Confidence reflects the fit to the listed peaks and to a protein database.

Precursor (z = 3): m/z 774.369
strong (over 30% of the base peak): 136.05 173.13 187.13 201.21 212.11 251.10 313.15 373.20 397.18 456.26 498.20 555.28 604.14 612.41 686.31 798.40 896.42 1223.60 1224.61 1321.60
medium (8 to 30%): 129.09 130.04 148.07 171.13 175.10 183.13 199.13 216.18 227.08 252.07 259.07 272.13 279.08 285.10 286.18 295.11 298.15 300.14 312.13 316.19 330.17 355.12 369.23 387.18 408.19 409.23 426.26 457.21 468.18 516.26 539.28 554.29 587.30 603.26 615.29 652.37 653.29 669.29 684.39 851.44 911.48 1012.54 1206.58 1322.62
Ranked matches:
- SLEGEVASQVPNTLNEVT(ph)PEK | 0.99
Elemental formula: C95H158N25O40P
Protein's organism: Mus musculus
Residues the ladder does not order: S1-L2, S8-V10, P11-L14, N15-E16, P19-K21
Fragment matches: 129.09 y1-H2O, 173.13 a2, 183.13 b2-H2O, 187.13 y3 2+, 201.21 b2, 312.13 b3-H2O, 330.17 b3, 355.12 y3-H2O, 369.23 b4-H2O, 373.20 y3, 387.18 b4, 456.26 y4-H3PO4, 498.20 b5-H2O, 516.26 b5, 554.29 y4, 555.28 y5-H3PO4, 587.30 a6, 615.29 b6, 652.37 y11-H2O 2+, 653.29 y5, 684.39 y6-H3PO4, 686.31 b7, 798.40 y7-H3PO4, 896.42 y7, 911.48 y8-H3PO4, 1012.54 y9-H3PO4, 1206.58 y10-H2O, 1321.60 y11, 1322.62 y11 M+1

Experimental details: Source species: Mus musculus. Source instrument: Orbitrap Fusion Lumos. Fragment m/z values are accurate only to about 0.5.